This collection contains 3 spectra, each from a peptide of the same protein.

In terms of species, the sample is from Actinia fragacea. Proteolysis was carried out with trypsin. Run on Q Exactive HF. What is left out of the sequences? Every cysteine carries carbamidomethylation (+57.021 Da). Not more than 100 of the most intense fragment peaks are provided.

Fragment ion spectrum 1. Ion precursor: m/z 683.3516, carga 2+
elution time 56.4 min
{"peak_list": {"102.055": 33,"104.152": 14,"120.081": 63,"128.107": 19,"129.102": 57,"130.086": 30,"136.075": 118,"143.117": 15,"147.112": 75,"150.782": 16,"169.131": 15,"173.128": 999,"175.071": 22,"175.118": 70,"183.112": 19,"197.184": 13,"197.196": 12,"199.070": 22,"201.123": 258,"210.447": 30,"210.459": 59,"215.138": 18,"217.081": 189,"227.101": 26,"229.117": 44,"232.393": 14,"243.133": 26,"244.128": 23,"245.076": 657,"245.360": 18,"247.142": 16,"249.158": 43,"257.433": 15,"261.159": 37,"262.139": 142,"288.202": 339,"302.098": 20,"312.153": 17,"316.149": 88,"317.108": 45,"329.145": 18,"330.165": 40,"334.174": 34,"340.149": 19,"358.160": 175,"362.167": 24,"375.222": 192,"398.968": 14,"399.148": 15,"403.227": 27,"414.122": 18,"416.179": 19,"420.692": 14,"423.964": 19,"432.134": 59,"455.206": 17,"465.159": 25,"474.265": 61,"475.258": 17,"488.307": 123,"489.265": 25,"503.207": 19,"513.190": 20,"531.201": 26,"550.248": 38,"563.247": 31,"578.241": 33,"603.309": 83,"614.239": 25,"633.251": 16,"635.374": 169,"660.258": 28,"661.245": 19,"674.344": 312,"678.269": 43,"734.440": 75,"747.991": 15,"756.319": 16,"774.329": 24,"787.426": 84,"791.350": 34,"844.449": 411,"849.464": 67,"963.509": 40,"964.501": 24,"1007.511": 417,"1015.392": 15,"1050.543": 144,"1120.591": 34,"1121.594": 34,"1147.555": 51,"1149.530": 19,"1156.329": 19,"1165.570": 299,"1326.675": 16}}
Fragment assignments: 147.112 = y(1), 262.139 = y(2), 375.222 = y(3), 488.307 = y(4), 635.374 = y(5), 734.440 = y(6), 849.464 = y(7), 963.509 = y(8), 1050.543 = y(9), 1165.570 = y(10), 201.123 = b(2), 316.149 = b(3), 129.102 = y(1)-H2O, 130.086 = y(1)-NH3, 244.128 = y(2)-H2O, 1147.555 = y(10)-H2O, 183.112 = b(2)-H2O, 614.239 = b(6)-H2O, 173.128 = a(2), 674.344 = precursor-H2O++, 229.117 = int. LD, 247.142 = int. VF, 261.159 = int. FI, 317.108 = int. DSN, 329.145 = int. NDV, 362.167 = int. DVF, 416.179 = int. SNDV, 432.134 = int. DSND, 489.265 = int. FILD, 120.081 = immonium F
Match: SLDSNDVFILDK
Estimated confidence: very high, 99%
Not ruled out: none found

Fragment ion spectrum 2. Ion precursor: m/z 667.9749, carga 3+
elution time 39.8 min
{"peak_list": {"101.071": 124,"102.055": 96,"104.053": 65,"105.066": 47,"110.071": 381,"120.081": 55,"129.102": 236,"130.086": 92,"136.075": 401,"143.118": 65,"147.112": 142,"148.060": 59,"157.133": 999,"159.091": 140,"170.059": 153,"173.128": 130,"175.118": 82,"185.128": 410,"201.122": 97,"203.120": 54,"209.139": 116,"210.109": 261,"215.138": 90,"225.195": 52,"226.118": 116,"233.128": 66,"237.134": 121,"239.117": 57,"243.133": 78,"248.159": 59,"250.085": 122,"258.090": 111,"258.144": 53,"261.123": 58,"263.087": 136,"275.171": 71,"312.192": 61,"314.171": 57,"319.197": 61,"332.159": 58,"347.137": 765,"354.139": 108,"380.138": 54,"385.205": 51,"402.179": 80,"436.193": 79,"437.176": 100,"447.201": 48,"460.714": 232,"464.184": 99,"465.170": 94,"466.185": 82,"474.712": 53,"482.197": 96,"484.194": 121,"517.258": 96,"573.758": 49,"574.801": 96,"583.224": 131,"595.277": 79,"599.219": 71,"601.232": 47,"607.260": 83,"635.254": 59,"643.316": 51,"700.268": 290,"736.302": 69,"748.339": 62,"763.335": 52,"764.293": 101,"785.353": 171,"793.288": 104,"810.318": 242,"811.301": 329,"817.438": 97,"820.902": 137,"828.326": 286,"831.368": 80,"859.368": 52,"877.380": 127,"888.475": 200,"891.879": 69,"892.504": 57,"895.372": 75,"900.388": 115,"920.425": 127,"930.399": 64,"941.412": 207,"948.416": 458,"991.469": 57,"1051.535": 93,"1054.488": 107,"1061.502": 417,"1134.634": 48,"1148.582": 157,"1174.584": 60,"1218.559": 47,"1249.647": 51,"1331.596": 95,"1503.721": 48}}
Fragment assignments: 250.085 = y(2), 347.137 = y(3), 484.194 = y(4), 599.219 = y(5), 700.268 = y(6), 828.326 = y(7), 941.412 = y(8), 1054.488 = y(9), 1331.596 = y(11), 763.335 = y(13)++, 185.128 = b(2), 314.171 = b(3), 785.353 = b(7), 948.416 = b(8), 474.712 = b(8)++, 1061.502 = b(9), 1174.584 = b(10), 466.185 = y(4)-H2O, 810.318 = y(7)-H2O, 811.301 = y(7)-NH3, 900.388 = y(15)-H2O++, 930.399 = b(8)-H2O, 643.316 = b(11)-NH3++, 157.133 = a(2), 920.425 = a(8), 215.138 = int. LE-CO, 243.133 = int. LE, 258.090 = int. PC, 354.139 = int. TDH, 482.197 = int. QTDH, 101.071 = immonium Q, 102.055 = immonium E, 110.071 = immonium H, 136.075 = immonium Y
Match: ALEYGHNYLIQTDHPCA
Estimated confidence: very high, 99%
Not ruled out: none found

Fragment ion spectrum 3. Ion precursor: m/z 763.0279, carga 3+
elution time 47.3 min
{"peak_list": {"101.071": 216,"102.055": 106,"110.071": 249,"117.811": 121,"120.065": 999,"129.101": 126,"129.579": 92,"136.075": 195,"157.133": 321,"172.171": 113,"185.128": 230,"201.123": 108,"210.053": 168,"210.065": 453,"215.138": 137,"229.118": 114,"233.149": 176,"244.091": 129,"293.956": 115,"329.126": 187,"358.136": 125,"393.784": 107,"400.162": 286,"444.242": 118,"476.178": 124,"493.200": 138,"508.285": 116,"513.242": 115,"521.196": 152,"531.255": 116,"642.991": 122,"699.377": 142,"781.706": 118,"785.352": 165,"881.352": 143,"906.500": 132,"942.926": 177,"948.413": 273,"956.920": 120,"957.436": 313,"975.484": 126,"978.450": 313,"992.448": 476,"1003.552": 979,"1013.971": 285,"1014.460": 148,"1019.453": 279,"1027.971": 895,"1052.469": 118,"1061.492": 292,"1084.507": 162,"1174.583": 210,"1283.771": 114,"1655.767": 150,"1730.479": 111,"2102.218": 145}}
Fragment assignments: 120.065 = y(1), 233.149 = y(2), 185.128 = b(2), 785.352 = b(7), 948.413 = b(8), 1061.492 = b(9), 531.255 = b(9)++, 1174.583 = b(10), 1655.767 = b(14), 956.920 = b(16)++, 992.448 = b(17)++, 1027.971 = b(18)++, 1084.507 = b(19)++, 102.055 = y(1)-H2O, 215.138 = y(2)-H2O, 978.450 = y(17)-H2O++, 1019.453 = b(18)-NH3++, 157.133 = a(2), 329.126 = int. PCA, 400.162 = int. PCAA, 513.242 = int. PCAAI, 101.071 = immonium Q, 110.071 = immonium H, 136.075 = immonium Y
Match: ALEYGHNYLIQTDHPCAAIT
Estimated confidence: high, 90%
Not ruled out: none found

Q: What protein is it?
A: Gelsolin-like protein 1 (LOC116300248, A0A6P8IA26, Actinia tenebrosa).

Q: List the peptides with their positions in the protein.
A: SLDSNDVFILDK (191-202), ALEYGHNYLIQTDHPCA (331-347), ALEYGHNYLIQTDHPCAAIT (331-350).

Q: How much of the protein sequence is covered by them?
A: covered=32; length=366 residues; coverage=9%